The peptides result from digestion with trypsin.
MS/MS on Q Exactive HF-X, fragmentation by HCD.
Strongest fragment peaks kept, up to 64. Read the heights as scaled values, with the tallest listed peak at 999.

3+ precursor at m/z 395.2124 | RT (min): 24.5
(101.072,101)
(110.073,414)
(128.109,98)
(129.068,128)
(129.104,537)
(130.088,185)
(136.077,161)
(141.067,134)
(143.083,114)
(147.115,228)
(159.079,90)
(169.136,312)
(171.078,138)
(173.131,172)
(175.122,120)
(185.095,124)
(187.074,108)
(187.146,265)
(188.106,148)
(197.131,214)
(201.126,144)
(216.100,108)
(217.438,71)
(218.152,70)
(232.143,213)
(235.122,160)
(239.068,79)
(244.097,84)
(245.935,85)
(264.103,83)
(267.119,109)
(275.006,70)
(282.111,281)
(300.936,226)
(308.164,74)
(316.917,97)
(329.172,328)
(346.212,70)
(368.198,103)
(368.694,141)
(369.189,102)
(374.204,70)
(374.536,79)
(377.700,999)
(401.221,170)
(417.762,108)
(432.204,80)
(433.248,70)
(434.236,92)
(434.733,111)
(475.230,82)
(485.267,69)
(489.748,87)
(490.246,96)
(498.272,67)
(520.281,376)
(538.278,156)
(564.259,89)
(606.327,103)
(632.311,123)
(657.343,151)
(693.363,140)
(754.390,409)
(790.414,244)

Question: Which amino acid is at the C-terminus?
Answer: Residue: lysine (K).

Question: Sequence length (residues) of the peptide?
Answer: A total of 12 residues.

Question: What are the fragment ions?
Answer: 147.115 [y1 +K], 218.152 [y2 +A], 346.212 [y4 +GA], 433.248 [y5 +S], 520.281 [y6 +S], 657.343 [y7 +H], 329.172 [y7^2+], 754.390 [y8 +P], 377.700 [y8^2+], 434.236 [y9^2+ +L], 216.100 [b2 +NT], 129.104 [y1-H2O], 130.088 [y1-NH3], 201.126 [y2-NH3], 368.694 [y8-H2O^2+], 369.189 [y8-NH3^2+], 475.230 [b10-NH3^2+], 188.106 [a2], 110.073 [imm. H]

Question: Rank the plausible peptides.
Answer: NTTLPHSSGAAK, probability 99%

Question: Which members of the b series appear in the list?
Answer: b2.